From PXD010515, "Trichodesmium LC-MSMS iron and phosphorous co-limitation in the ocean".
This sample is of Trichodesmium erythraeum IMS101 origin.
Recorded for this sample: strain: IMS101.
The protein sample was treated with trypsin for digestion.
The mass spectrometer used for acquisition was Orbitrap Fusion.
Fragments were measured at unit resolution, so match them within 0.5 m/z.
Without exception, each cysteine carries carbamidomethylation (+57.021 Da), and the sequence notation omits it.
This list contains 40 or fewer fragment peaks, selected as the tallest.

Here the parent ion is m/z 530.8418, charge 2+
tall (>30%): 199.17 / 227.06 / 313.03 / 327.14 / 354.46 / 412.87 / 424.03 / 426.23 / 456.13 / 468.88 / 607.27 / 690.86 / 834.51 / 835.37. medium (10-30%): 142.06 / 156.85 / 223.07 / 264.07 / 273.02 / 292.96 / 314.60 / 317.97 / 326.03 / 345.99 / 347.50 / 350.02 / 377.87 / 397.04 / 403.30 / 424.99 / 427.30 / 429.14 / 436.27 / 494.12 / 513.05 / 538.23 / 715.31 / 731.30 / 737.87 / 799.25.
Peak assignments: a2 (199.17) | b2 (227.06) | b5-H2O (436.27) | y4 (494.12) | y5 (607.27) | y8 (834.51) | y8 isotope (835.37)
Leading candidate: LLGGLLSFLK
Confidence in the match: 0.90
PTMs: none
Monoisotopic mass: 1059.6692 Da
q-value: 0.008
Neutral mass: 1059.669 Da
Stretches of unproven order: G3-L5, S7-K10